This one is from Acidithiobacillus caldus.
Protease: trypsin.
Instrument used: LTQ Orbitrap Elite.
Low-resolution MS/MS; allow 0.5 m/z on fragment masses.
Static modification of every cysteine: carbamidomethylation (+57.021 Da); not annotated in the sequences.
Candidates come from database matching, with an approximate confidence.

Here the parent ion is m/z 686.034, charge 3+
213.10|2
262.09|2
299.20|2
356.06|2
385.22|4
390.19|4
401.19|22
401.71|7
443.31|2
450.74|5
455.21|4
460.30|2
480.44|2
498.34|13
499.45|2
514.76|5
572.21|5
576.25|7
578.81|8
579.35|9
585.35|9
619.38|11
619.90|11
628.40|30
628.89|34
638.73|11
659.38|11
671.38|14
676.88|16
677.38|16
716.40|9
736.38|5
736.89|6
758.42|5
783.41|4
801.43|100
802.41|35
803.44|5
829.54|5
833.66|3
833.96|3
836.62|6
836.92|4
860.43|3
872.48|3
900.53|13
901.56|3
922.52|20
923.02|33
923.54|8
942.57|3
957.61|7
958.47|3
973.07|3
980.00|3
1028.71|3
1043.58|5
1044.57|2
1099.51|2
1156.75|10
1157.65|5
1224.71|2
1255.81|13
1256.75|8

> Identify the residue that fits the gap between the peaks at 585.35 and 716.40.
Between the peaks lies a gap of 131.05, matching methionine (M), for which the residue mass is 131.04.

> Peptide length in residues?
18 residues.

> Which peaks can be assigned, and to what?
| m/z | ion |
|---|---|
| 262.09 | y2 |
| 385.22 | b4 |
| 390.19 | y3 |
| 401.19 | y6++ |
| 450.74 | y7++ |
| 480.44 | b5-H2O |
| 498.34 | b5 |
| 499.45 | b5 M+1 |
| 576.25 | y4 |
| 578.81 | b11++ |
| 585.35 | b6 |
| 619.38 | b12-H2O++ |
| 628.40 | b12++ |
| 677.38 | b13++ |
| 716.40 | b7 |
| 736.38 | y12++ |
| 783.41 | y6-H2O |
| 801.43 | y6 |
| 802.41 | y6 M+1 |
| 829.54 | b8 |
| 833.96 | b15++ |
| 836.62 | y14++ |
| 900.53 | y7 |
| 901.56 | y7 M+1 |
| 922.52 | y16++ |
| 957.61 | b9 |
| 958.47 | b9 M+1 |
| 1099.51 | y9 |
| 1156.75 | b11 |
| 1157.65 | b11 M+1 |
| 1255.81 | b12 |
| 1256.75 | b12 M+1 |

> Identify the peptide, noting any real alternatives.
VITALSMLQAQVPQWQDK
Match confidence: secure
Also possible: nothing close

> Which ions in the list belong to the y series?
y2, y3, y4, y6, y7, y9, y12, y14 and y16.